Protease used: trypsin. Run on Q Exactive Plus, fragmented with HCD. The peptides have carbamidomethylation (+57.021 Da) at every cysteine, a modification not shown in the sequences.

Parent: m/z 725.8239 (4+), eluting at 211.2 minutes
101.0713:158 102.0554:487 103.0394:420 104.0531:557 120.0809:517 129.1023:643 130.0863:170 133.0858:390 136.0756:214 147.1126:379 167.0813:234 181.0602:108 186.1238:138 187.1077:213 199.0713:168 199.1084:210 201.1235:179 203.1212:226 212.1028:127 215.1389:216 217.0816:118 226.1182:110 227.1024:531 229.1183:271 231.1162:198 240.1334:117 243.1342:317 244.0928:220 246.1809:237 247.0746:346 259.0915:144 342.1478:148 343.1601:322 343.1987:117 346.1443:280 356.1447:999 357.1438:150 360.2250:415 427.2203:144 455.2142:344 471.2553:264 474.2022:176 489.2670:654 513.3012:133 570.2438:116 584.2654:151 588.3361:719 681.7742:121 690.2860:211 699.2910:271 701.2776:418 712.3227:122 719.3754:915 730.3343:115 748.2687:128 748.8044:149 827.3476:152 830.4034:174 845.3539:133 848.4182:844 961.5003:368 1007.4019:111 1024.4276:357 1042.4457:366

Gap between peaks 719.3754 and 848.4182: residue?
The residue matching the gap of 129.0428 is glutamate (E), residue mass 129.0426.

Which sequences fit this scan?
ESEKQQDS[+79.9663]QPEEVMDVLEMVENVK
Estimated probability: 0.98
Could also be: none found

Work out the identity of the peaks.
147.1126 -> y1 | 246.1809 -> y2 | 360.2250 -> y3 | 489.2670 -> y4 | 588.3361 -> y5 | 719.3754 -> y6 | 848.4182 -> y7 | 961.5003 -> y8 | 217.0816 -> b2 | 730.3343 -> b6 | 129.1023 -> y1-H2O | 130.0863 -> y1-NH3 | 343.1987 -> y3-NH3 | 471.2553 -> y4-H2O | 830.4034 -> y7-H2O | 199.0713 -> b2-H2O | 584.2654 -> b5-H2O | 712.3227 -> b6-H2O | 827.3476 -> b7-H2O | 1042.4457 -> b9-H3PO4 | 699.2910 -> b12-H3PO4 2+ | 102.0554 -> a1 | 199.1084 -> int PE-CO | 201.1235 -> int EV-CO | 203.1212 -> int VM-CO | 215.1389 -> int LE-CO | 226.1182 -> int QP | 227.1024 -> int PE | 229.1183 -> int EV | 231.1162 -> int VM | 243.1342 -> int LE | 244.0928 -> int QD | 247.0746 -> int MD | 259.0915 -> int EE | 343.1601 -> int VEN | 346.1443 -> int VMD | 356.1447 -> int PEE | 455.2142 -> int PEEV | 474.2022 -> int MVEN | 701.2776 -> int PEEVMD | 101.0713 -> immonium Q | 104.0531 -> immonium M

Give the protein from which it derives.
Pinin (PNN, Q9H307), residues 374 to 397.

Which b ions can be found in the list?
b2 and b6.